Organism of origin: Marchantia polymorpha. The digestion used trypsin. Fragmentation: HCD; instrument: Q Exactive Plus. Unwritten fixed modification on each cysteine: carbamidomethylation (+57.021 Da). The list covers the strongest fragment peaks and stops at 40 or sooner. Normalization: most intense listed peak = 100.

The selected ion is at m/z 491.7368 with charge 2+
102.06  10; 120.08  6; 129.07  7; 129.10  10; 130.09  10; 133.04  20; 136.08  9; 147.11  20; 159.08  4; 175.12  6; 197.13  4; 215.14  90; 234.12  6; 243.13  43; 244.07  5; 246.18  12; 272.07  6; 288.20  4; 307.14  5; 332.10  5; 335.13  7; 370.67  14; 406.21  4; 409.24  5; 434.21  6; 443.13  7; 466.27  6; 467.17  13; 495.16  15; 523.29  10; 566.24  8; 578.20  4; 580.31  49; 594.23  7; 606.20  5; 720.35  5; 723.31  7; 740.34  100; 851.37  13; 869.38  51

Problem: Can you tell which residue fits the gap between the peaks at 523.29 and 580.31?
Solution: The difference is 57.02, which corresponds to glycine (G), residue mass 57.02.

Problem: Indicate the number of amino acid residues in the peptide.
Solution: Residues: 9.

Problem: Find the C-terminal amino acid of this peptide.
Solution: That is lysine (K).

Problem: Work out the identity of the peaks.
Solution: 102.06 -> Imm-E | 129.10 -> y1-H2O | 130.09 -> y1-NH3 | 133.04 -> Imm-C(cam) | 136.08 -> Imm-Y | 147.11 -> y1 | 215.14 -> a2 | 243.13 -> b2 | 246.18 -> y2 | 332.10 -> int(CGGG) | 335.13 -> int(GGGY) | 370.67 -> y7²⁺ | 409.24 -> y3 | 466.27 -> y4 | 523.29 -> y5 | 580.31 -> y6 | 723.31 -> y7-NH3 | 740.34 -> y7 | 851.37 -> y8-H2O | 869.38 -> y8

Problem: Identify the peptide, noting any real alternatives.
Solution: IECGGGYVK - 99%

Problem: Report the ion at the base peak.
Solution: The ion y7 gives the peak at m/z 740.34; it corresponds to the last 7 residues (CGGGYVK), charge 1+.

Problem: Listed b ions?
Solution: b2.

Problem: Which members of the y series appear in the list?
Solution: y1, y2, y3, y4, y5, y6, y7 and y8.